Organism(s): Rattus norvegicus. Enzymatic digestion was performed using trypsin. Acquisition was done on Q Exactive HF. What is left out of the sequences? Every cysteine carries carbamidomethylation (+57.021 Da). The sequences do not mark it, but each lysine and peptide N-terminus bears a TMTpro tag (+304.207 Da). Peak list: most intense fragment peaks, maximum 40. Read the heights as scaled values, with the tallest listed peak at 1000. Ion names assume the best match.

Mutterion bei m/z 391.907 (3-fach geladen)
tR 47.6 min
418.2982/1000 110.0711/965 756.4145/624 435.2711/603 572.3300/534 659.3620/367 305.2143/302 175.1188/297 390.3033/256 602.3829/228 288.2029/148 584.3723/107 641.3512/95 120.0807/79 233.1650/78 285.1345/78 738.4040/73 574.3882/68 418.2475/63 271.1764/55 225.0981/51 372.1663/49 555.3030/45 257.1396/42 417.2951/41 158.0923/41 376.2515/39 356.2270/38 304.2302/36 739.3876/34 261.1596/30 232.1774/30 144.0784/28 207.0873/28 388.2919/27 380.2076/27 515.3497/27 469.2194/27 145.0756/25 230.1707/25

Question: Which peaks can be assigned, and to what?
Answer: 175.12 is y(1) +R | 288.20 is y(2) +L | 435.27 is y(3) +F | 572.33 is y(4) +H | 659.36 is y(5) +S | 756.41 is y(6) +P | 418.30 is b(1) +L | 515.35 is b(2) +P | 602.38 is b(3) +S | 158.09 is y(1)-NH3 | 271.18 is y(2)-NH3 | 418.25 is y(3)-NH3 | 555.30 is y(4)-NH3 | 641.35 is y(5)-H2O | 738.40 is y(6)-H2O | 739.39 is y(6)-NH3 | 584.37 is b(3)-H2O | 390.30 is a(1) | 574.39 is a(3) | 207.09 is int(SH-H2O) | 225.10 is int(SH) | 233.17 is int(FL-CO) | 257.14 is int(HF-CO) | 261.16 is int(FL) | 285.13 is int(HF) | 372.17 is int(SHF) | 469.22 is int(PSHF) | 110.07 is Imm-H | 120.08 is Imm-F | 305.21 is cleaved tag

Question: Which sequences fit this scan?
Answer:
1. LPSHFLR	0.99